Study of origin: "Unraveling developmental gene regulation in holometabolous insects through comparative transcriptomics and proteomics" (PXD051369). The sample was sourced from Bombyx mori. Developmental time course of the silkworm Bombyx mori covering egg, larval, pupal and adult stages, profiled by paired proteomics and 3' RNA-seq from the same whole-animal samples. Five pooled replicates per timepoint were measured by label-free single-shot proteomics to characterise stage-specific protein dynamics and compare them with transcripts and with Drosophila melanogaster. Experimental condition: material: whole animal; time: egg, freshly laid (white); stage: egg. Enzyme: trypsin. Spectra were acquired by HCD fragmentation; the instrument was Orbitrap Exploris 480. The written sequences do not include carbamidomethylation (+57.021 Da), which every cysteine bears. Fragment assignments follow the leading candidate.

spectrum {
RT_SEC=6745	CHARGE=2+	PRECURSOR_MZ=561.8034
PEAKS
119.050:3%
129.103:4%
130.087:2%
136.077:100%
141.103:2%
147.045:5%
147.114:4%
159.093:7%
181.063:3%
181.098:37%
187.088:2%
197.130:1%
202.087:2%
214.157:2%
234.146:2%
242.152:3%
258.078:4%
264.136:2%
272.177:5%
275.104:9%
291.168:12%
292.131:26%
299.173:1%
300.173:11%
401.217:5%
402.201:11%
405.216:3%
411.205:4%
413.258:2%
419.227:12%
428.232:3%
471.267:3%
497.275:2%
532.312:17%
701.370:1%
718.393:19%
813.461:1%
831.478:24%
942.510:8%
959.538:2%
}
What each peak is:
mz,ion
129.103,y1-H2O
130.087,y1-NH3
136.077,immonium Y
147.114,y1
159.093,immonium W
214.157,int(QL-CO)
234.146,y2
242.152,int(QL)
264.136,a2
272.177,int(LW-CO)
275.104,b2-NH3
291.168,y3
292.131,b2
299.173,int(LQG)
300.173,int(LW)
401.217,y4-H2O
402.201,y4-NH3
405.216,b3
413.258,int(LWL)
419.227,y4
428.232,int(QLW)
471.267,y8-H2O²⁺
532.312,y5
701.370,y6-NH3
718.393,y6
813.461,y7-H2O
831.478,y7
942.510,y8-NH3
959.538,y8
First choice: YQLWLQGSK
Confidence: 0.99
Modifications: none | Theoretical neutral mass: 1121.5869 Da | Intensity explained: 83% | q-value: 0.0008 | Measured neutral mass: 1121.592 Da | Order not fixed by the main ion series: none